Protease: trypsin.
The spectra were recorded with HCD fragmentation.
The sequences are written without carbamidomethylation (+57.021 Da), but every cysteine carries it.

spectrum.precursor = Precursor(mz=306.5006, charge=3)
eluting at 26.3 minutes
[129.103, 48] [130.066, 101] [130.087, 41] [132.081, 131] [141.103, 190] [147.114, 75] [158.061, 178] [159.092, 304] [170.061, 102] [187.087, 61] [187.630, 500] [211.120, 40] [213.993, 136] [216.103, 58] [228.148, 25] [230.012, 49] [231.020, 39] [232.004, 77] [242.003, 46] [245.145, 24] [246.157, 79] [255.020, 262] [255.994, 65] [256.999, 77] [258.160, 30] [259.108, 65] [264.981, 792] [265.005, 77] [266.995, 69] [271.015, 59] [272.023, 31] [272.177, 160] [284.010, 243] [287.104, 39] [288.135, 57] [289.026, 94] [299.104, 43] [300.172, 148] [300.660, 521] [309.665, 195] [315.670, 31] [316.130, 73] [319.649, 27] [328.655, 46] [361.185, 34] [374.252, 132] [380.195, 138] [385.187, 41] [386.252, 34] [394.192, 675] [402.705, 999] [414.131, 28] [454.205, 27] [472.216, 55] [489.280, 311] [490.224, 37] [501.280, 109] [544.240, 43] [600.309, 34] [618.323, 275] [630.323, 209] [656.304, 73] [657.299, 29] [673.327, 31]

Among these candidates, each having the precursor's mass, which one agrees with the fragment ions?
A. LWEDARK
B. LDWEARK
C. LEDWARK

Final answer: A, LWEDARK.

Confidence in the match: near certain
Matched peaks: 129.103 y1-18; 130.087 y1-17; 147.114 y1; 159.092 imm. W; 187.630 y3^2; 228.148 AR internal; 245.145 y4^2; 272.177 a2; 288.135 WE-28 internal; 300.172 b2; 300.660 y5-18^2; 309.665 y5^2; 316.130 WE internal; 374.252 y3; 394.192 y6-17^2; 402.705 y6^2; 472.216 EDAR internal; 489.280 y4; 544.240 b4; 600.309 y5-18; 618.323 y5